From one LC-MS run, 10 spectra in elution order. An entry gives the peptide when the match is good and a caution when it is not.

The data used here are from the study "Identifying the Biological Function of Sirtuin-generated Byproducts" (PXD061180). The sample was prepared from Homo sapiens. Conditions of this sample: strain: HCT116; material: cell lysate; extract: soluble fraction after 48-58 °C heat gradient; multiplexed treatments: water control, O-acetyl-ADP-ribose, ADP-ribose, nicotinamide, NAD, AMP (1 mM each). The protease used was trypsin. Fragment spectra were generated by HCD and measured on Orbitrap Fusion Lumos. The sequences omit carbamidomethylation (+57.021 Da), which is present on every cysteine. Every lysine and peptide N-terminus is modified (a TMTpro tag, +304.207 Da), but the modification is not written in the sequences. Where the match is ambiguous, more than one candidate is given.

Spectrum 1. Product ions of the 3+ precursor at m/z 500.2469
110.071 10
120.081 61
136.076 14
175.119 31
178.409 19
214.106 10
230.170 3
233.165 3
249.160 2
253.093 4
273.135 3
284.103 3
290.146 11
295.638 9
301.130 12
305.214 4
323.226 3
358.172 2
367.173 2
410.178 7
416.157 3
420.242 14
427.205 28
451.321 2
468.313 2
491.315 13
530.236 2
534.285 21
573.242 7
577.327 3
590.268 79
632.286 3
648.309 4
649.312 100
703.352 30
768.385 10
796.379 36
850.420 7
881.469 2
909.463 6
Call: DNDFIYHDR
ID confidence: 0.99
Calculated monoisotopic mass: 1497.7173 Da; Backbone bonds with an ion: 8 of 8; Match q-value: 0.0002
Ions assigned: 110.071 = imm. H | 120.081 = imm. F | 136.076 = imm. Y | 175.119 = y1 | 214.106 = y3++ | 253.093 = internal HD | 273.135 = internal YH-CO | 290.146 = y2 | 295.638 = y4++ | 301.130 = internal YH | 305.214 = tag ion | 410.178 = y3-NH3 | 416.157 = internal YHD | 420.242 = b1 | 427.205 = y3 | 534.285 = b2 | 573.242 = y4-NH3 | 590.268 = y4 | 632.286 = b3-NH3 | 649.312 = b3 | 703.352 = y5 | 768.385 = a4 | 796.379 = b4 | 850.420 = y6 | 881.469 = a5 | 909.463 = b5

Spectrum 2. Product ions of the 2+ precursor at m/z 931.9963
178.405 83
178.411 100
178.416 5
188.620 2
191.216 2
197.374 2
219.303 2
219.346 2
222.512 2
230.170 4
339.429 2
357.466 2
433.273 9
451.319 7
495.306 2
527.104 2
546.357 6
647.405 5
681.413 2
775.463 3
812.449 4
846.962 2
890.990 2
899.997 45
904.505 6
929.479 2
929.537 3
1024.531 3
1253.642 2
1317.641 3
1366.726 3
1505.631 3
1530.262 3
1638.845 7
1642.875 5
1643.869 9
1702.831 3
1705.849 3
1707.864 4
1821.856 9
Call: QLTQEM(ox)MTEK
ID confidence: 0.85
Calculated monoisotopic mass: 1861.9775 Da; Backbone bonds with an ion: 8 of 9; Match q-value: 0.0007
Ions assigned: 433.273 = b1 | 451.319 = y1 | 546.357 = b2 | 647.405 = b3 | 681.413 = y3 | 775.463 = b4 | 812.449 = y4 | 899.997 = precursor-CH4SO++ | 904.505 = b5 | 1024.531 = y6-CH4SO | 1253.642 = y8-CH4SO | 1317.641 = y8 | 1366.726 = y9-CH4SO

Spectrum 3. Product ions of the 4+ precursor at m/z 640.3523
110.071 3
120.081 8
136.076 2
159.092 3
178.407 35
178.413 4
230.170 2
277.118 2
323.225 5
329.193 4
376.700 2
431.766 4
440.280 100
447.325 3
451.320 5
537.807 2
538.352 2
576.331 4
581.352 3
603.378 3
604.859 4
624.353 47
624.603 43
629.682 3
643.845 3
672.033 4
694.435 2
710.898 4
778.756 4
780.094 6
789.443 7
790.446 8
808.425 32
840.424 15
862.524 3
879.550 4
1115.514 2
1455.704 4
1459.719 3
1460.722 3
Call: M(ox)IMATNRPDTLDPALLRPGR
ID confidence: 0.45
Also possible: MIM(ox)ATNRPDTLDPALLRPGR - 0.15
The site of the modification is ambiguous.
Ions assigned under the best match: 329.193 = y3 | 431.766 = y8-NH3++ | 440.280 = y8++ | 581.352 = y5-NH3 | 604.859 = y11++ | 624.353 = precursor-CH4SO++++ | 624.603 = precursor-CH4SO++++ iso1 | 694.435 = y6-NH3 | 710.898 = y13++ | 840.424 = b12++ | 862.524 = y8-NH3 | 879.550 = y8

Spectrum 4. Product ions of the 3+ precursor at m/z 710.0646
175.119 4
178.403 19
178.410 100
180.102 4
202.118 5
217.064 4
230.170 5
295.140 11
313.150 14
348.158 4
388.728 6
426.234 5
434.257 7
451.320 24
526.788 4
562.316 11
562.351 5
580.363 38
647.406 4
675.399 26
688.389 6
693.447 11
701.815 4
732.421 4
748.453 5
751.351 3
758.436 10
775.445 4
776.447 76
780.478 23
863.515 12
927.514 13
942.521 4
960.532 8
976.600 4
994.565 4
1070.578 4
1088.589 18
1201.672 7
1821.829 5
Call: EQLTPSQIM(ox)SLEK
ID confidence: 0.99
Calculated monoisotopic mass: 2127.1743 Da; Backbone bonds with an ion: 11 of 12; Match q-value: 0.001
Ions assigned: 295.140 = internal PSQ-H2O | 313.150 = internal PSQ | 348.158 = internal IM(ox)S | 426.234 = internal PSQI | 434.257 = b1 | 451.320 = y1 | 562.316 = b2 | 562.351 = y2-H2O | 580.363 = y2 | 647.406 = a3 | 675.399 = b3 | 693.447 = y3 | 748.453 = a4 | 758.436 = b4-H2O | 776.447 = b4 | 780.478 = y4 | 863.515 = y5-CH4SO | 927.514 = y5 | 942.521 = b6-H2O | 960.532 = b6 | 976.600 = y6-CH4SO | 1070.578 = b7-H2O | 1088.589 = b7 | 1201.672 = b8

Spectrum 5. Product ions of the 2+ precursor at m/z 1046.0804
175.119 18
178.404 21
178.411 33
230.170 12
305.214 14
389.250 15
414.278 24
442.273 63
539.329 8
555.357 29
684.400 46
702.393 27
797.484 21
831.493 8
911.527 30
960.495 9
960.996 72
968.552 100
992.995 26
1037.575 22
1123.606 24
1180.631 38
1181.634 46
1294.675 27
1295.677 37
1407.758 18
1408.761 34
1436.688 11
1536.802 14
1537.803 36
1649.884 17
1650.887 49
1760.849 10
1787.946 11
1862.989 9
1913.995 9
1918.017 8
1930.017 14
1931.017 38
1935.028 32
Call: HLEINPDHSIIETLR
ID confidence: 0.99
Calculated monoisotopic mass: 2090.1445 Da; Backbone bonds with an ion: 9 of 14; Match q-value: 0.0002
Ions assigned: 175.119 = y1 | 305.214 = tag ion | 389.250 = y3 | 414.278 = a1 | 442.273 = b1 | 555.357 = b2 | 684.400 = b3 | 797.484 = b4 | 831.493 = y7 | 911.527 = b5 | 968.552 = y8 | 1037.575 = precursor-NH3++ | 1123.606 = b7 | 1180.631 = y10 | 1181.634 = y10 iso1 | 1294.675 = y11 | 1295.677 = y11 iso1 | 1407.758 = y12 | 1536.802 = y13 | 1649.884 = y14

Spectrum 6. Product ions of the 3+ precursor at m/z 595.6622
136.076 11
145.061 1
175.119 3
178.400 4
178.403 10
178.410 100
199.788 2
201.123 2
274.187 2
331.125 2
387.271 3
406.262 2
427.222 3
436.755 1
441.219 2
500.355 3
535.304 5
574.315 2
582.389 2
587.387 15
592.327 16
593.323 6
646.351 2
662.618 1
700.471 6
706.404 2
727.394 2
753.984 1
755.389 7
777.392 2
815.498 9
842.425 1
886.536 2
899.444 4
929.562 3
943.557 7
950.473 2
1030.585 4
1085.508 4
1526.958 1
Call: TEGYSGADISIIVR
ID confidence: 0.99
Calculated monoisotopic mass: 1783.9641 Da; Backbone bonds with an ion: 13 of 13; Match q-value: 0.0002
Ions assigned: 136.076 = imm. Y | 145.061 = internal SG | 175.119 = y1 | 201.123 = internal IS | 274.187 = y2 | 331.125 = internal SGAD | 387.271 = y3 | 406.262 = b1 | 500.355 = y4 | 535.304 = b2 | 574.315 = b3-H2O | 587.387 = y5 | 592.327 = b3 | 700.471 = y6 | 727.394 = a4 | 755.389 = b4 | 815.498 = y7 | 842.425 = b5 | 886.536 = y8 | 899.444 = b6 | 943.557 = y9 | 1030.585 = y10 | 1085.508 = b8

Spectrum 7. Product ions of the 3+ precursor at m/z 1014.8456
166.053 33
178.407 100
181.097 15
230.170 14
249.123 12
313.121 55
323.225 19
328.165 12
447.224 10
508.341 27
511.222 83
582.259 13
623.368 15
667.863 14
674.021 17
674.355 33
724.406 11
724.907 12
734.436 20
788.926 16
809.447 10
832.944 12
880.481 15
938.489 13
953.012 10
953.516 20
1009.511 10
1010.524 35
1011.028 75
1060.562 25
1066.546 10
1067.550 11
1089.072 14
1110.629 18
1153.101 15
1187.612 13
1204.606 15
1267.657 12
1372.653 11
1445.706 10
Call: TQTVCNFTDGALVQHQEWDGK
ID confidence: 0.90
Calculated monoisotopic mass: 3041.5162 Da; Backbone bonds with an ion: 6 of 20; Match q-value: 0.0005
Ions assigned: 508.341 = y2 | 623.368 = y3 | 734.436 = b4 | 809.447 = y4 | 938.489 = y5 | 1066.546 = y6 | 1067.550 = y6 iso1

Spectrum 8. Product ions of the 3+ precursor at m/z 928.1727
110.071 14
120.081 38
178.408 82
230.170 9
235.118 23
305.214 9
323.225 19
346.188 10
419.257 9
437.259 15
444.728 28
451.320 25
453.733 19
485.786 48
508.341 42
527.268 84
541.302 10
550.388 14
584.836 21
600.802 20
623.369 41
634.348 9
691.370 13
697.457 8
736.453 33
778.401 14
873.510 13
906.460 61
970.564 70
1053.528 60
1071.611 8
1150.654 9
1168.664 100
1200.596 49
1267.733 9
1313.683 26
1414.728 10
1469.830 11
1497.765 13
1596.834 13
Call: NTNGSQFFITTVPTPHLDGK
ID confidence: 0.99
Calculated monoisotopic mass: 2781.4947 Da; Backbone bonds with an ion: 18 of 19; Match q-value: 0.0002
Ions assigned: 110.071 = imm. H | 120.081 = imm. F | 235.118 = internal PH | 305.214 = tag ion | 419.257 = b1 | 437.259 = y5++ | 451.320 = y1 | 485.786 = y6++ | 508.341 = y2 | 584.836 = y8++ | 623.369 = y3 | 634.348 = b3 | 691.370 = b4 | 736.453 = y4 | 778.401 = b5 | 873.510 = y5 | 906.460 = b6 | 970.564 = y6 | 1053.528 = b7 | 1071.611 = y7 | 1150.654 = y8-H2O | 1168.664 = y8 | 1200.596 = b8 | 1267.733 = y9 | 1313.683 = b9 | 1414.728 = b10 | 1469.830 = y11 | 1497.765 = b11-H2O | 1596.834 = b12-H2O

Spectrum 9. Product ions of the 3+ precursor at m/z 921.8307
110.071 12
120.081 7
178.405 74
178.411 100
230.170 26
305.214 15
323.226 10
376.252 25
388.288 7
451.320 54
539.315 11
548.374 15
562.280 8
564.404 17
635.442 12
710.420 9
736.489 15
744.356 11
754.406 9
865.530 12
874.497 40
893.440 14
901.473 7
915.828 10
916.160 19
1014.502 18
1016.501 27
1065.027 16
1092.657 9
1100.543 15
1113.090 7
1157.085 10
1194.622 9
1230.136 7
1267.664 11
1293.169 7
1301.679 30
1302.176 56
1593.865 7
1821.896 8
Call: AYTNFDAERDALNIETAIK
ID confidence: 0.99
Calculated monoisotopic mass: 2762.4736 Da; Backbone bonds with an ion: 13 of 18; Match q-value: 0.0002
Ions assigned: 120.081 = imm. F | 305.214 = tag ion | 376.252 = b1 | 451.320 = y1 | 539.315 = b2 | 564.404 = y2 | 635.442 = y3 | 736.489 = y4 | 744.356 = b10++ | 754.406 = b4 | 865.530 = y5 | 874.497 = y13++ | 893.440 = b13++ | 901.473 = b5 | 915.828 = precursor-H2O+++ | 916.160 = precursor-NH3+++ | 1014.502 = b15++ | 1016.501 = b6 | 1065.027 = b16++ | 1092.657 = y7 | 1100.543 = b17++ | 1113.090 = y17++ | 1157.085 = b18++ | 1194.622 = y18++

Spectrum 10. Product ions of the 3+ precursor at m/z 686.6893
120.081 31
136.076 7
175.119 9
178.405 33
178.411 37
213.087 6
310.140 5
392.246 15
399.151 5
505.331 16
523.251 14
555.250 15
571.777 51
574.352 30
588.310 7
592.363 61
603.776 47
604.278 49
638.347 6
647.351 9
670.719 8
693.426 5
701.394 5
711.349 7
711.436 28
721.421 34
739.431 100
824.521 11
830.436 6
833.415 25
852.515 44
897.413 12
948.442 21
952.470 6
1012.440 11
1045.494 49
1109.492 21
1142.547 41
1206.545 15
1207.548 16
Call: SISFIPPDGEFELM(ox)R
ID confidence: 0.99
Calculated monoisotopic mass: 2057.0464 Da; Backbone bonds with an ion: 10 of 14; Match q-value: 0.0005
Ions assigned: 120.081 = imm. F | 175.119 = y1 | 213.087 = internal PD | 310.140 = internal PPD | 392.246 = b1 | 399.151 = internal PDGE | 505.331 = b2 | 523.251 = y9-CH4SO++ | 555.250 = y9++ | 571.777 = y10-CH4SO++ | 574.352 = b3-H2O | 592.363 = b3 | 603.776 = y10++ | 604.278 = y10++ iso1 | 647.351 = y5-CH4SO | 711.349 = y5 | 711.436 = a4 | 721.421 = b4-H2O | 739.431 = b4 | 824.521 = a5 | 833.415 = y7-CH4SO | 852.515 = b5 | 897.413 = y7 | 948.442 = y8-CH4SO | 1012.440 = y8 | 1045.494 = y9-CH4SO | 1109.492 = y9 | 1142.547 = y10-CH4SO | 1206.545 = y10 | 1207.548 = y10 iso1